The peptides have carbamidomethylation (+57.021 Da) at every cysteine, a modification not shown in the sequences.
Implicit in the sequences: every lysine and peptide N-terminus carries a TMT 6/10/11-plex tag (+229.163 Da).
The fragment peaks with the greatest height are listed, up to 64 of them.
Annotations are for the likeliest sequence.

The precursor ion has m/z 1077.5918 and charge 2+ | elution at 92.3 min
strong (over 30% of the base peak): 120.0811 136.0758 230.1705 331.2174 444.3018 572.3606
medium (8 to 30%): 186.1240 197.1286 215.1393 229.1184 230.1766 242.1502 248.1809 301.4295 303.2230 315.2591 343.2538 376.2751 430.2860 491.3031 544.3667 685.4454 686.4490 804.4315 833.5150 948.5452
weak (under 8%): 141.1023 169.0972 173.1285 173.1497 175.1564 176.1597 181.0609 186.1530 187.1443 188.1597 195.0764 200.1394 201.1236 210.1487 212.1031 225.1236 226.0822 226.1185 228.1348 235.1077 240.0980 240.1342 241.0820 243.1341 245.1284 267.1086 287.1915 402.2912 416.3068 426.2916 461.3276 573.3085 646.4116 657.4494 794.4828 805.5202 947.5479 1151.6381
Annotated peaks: imm(F) (120.0811) | cleaved tag (230.1705) | a1 (315.2591) | b1 (343.2538) | y1 (376.2751) | a2 (402.2912) | b2 (430.2860) | y2 (491.3031) | y5 (804.4315)
Best candidate: LSPFFTLDLSPTDDK
P(correct): 90%
Monoisotopic mass: 2153.1662 Da; Matched intensity: 32%; Bonds covered: 5 of 14; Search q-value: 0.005; Source protein: Rho GTPase-activating protein 32 (Arhgap32, Q811P8); Location: 862-876; Taxon: Mus musculus

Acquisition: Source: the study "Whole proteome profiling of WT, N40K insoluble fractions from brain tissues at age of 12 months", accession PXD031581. Sample: Mus musculus. Digestion enzyme: trypsin. Spectra were acquired by HCD fragmentation; the instrument was Q Exactive HF.